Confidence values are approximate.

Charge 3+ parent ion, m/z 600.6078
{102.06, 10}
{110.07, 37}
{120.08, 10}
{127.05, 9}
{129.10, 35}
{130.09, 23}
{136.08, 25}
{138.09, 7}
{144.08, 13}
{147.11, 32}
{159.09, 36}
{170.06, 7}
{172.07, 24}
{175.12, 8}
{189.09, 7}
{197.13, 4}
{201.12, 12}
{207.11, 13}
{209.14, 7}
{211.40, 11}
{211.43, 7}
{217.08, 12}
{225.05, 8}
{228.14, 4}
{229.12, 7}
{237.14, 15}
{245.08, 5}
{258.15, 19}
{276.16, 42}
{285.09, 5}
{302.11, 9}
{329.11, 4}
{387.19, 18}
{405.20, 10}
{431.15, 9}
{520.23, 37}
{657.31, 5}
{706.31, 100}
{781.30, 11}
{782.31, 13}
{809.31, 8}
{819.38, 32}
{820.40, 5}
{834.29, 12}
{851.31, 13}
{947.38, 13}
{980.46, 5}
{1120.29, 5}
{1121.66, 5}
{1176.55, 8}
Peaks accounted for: 102.06 -> imm E; 110.07 -> imm H; 129.10 -> y1-H2O; 130.09 -> y1-NH3; 144.08 -> a2; 147.11 -> y1; 159.09 -> imm W; 172.07 -> b2; 189.09 -> internal SE-CO; 201.12 -> internal EV-CO; 209.14 -> internal VH-CO; 217.08 -> internal SE; 229.12 -> internal EV; 237.14 -> internal VH; 245.08 -> internal DE; 258.15 -> y2-H2O; 276.16 -> y2; 302.11 -> internal WD; 387.19 -> y3-H2O; 405.20 -> y3; 431.15 -> internal WDE; 520.23 -> y4; 657.31 -> y10++; 706.31 -> y5; 851.31 -> b8-NH3; 1176.55 -> y9
Assignment: NGSEVHDEIIWDEEK, probability 99%
Modified residues: none | Formula: C77H114N20O30 | Calculated monoisotopic mass: 1798.8010 Da | Precursor mass error: +0.3 ppm | Share of listed intensity explained: 70% | Bonds covered: 8 of 14 | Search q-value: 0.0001 | Organism: Bacillus subtilis | Observed mass: 1798.802 Da | Residues the ladder does not order: N1-G2, S3-V5, D7-I10

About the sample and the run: organism=Bacillus subtilis subsp. subtilis str. 168. The sample: strain: 168. The proteins had been digested by trypsin. Tandem mass spectra were obtained on Q Exactive.